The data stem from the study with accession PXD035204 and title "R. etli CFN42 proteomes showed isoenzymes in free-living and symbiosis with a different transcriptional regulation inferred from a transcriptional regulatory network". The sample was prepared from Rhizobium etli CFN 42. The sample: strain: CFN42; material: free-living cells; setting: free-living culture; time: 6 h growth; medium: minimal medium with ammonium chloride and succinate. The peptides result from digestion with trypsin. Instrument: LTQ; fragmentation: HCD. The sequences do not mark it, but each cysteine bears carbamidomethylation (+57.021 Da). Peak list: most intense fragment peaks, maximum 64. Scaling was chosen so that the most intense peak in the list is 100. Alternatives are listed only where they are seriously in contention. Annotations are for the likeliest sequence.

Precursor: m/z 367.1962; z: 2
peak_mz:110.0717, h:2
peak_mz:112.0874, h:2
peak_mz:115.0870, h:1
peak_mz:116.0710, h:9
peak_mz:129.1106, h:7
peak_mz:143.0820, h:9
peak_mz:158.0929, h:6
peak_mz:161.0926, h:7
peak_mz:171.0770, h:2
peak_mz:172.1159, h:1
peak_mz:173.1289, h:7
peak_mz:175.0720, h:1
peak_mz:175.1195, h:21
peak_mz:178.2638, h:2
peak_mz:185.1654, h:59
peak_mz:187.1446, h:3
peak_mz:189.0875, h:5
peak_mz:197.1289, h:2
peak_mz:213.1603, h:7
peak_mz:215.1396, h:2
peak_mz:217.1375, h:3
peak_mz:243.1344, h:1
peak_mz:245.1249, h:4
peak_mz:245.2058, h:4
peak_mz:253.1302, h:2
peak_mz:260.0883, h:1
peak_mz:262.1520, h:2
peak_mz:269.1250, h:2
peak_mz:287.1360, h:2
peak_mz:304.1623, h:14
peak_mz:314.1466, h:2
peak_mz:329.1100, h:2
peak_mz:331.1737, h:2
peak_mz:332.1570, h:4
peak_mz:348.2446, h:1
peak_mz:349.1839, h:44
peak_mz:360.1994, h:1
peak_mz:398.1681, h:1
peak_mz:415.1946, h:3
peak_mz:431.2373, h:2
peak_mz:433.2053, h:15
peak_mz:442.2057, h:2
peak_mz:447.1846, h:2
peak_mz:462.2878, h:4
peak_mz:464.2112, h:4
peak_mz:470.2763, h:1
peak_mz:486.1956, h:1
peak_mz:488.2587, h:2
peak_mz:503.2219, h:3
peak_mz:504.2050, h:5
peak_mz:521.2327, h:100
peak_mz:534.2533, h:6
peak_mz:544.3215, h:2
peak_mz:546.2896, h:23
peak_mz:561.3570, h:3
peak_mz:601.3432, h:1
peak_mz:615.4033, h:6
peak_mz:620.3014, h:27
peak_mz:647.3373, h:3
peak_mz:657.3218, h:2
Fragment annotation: 112.0874 -> imm R-17, 158.0929 -> y1-17, 175.0720 -> SS internal, 175.1195 -> y1, 185.1654 -> a2, 213.1603 -> b2, 245.1249 -> y2-17, 260.0883 -> GDS internal, 262.1520 -> y2, 331.1737 -> y3-18, 332.1570 -> y3-17, 349.1839 -> y3, 447.1846 -> y4-17, 464.2112 -> y4, 503.2219 -> y5-18, 504.2050 -> y5-17, 521.2327 -> y5, 620.3014 -> y6
Peptide: LVGDSSR [0.99]
PTMs: none | Calculated monoisotopic mass: 732.3766 Da | Precursor mass error: +1.7 ppm | Intensity explained: 63% | Bond coverage: 6 of 6 | Organism: Rhizobium etli | Measured neutral mass: 732.378 Da | Stretches of unproven order: none